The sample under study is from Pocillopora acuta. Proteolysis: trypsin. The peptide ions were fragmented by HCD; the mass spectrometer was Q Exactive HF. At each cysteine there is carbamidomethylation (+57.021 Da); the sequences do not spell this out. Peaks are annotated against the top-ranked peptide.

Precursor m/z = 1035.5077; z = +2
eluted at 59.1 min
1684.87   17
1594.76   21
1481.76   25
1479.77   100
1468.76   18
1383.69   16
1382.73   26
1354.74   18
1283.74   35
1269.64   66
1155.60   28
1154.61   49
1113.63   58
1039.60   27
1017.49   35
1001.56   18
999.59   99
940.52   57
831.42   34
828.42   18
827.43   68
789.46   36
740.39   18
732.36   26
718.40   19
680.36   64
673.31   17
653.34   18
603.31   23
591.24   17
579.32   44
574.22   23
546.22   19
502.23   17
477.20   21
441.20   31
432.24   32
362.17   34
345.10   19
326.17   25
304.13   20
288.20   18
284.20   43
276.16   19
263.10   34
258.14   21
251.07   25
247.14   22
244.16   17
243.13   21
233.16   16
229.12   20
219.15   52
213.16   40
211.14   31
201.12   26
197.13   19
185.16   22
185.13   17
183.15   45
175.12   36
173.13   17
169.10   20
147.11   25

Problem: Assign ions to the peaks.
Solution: y1 (147.11) | y2 (276.16) | y4 (432.24) | y5 (579.32) | y6 (680.36) | y7 (827.43) | y8 (940.52) | y9 (1039.60) | y10 (1154.61) | y11 (1269.64) | y12 (1382.73) | y13 (1479.77) | y13++ (740.39) | b2 (247.14) | b3 (362.17) | b4 (477.20) | b5 (591.24) | y2-H2O (258.14) | b5-NH3 (574.22) | a2 (219.15) | internal PLD (326.17) | internal DDN (345.10) | internal PLDD (441.20)

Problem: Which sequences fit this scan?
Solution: VFDDNPLDDVLFTFGVEK
Certainty: 0.99
Lower-ranked matches: none close

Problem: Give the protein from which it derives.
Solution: WSC domain-containing protein (pdam_00011244, A0A3M6U6V8, Pocillopora damicornis), residues 519 to 536 (not unique: other genes encoding it, 1).

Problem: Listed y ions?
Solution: y1, y2, y4, y5, y6, y7, y8, y9, y10, y11, y12 and y13.

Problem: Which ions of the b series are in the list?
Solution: b2, b3, b4 and b5.

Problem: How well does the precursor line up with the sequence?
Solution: By calculation the m/z is 1035.5069, which means an error of +0.7 ppm.